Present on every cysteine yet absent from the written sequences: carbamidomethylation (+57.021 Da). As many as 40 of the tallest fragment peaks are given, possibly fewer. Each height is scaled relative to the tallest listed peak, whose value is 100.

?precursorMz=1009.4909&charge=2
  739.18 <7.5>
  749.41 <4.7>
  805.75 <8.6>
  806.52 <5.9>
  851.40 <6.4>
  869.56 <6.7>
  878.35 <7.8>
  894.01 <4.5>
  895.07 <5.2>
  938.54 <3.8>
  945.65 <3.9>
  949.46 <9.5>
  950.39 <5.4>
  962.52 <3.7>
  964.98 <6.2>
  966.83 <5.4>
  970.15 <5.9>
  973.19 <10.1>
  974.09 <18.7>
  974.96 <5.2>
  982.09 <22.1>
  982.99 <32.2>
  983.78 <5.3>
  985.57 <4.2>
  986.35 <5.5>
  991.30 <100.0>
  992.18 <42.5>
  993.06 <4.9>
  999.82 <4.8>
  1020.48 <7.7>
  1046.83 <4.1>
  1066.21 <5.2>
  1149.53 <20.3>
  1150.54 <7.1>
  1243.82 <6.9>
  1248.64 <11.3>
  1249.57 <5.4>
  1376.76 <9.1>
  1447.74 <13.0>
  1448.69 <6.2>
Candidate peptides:
#1 EAELQAQVEAAEDVMSGLK (fairly high, 90%)
Molecular formula: C84H140N22O33S | Calculated monoisotopic mass: 2016.9674 Da | Precursor error: -0.1 ppm | Intensity explained: 27% | Protein: Uncharacterized protein (CHLRE_17g720450v5, A0A2K3CQA7) | Location: 462-480 | Organism: Chlamydomonas reinhardtii
Identified fragments: {"1149.53": "y11", "1447.74": "y14", "1248.64": "y12", "949.46": "y9", "1376.76": "y13", "878.35": "y8", "1020.48": "y10", "1150.54": "y11 iso1", "869.56": "b8", "851.40": "b8-H2O", "1448.69": "y14 iso1", "950.39": "y9 iso1", "1249.57": "y12 iso1", "749.41": "y7"}

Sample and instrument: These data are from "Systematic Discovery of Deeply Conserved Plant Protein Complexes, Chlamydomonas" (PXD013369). The sample derives from Chlamydomonas reinhardtii. Recorded for this sample: run type: fraction series; strain: UTEX 2337 (cell wall-less); material: whole cells; extract: nuclear extract (CelLytic PN kit); method: size exclusion fractionation (BioSep-SEC-s4000), Orbitrap Fusion; fraction: 14. The peptides come from proteins digested with trypsin. Low-resolution MS/MS; allow 0.5 m/z on fragment masses.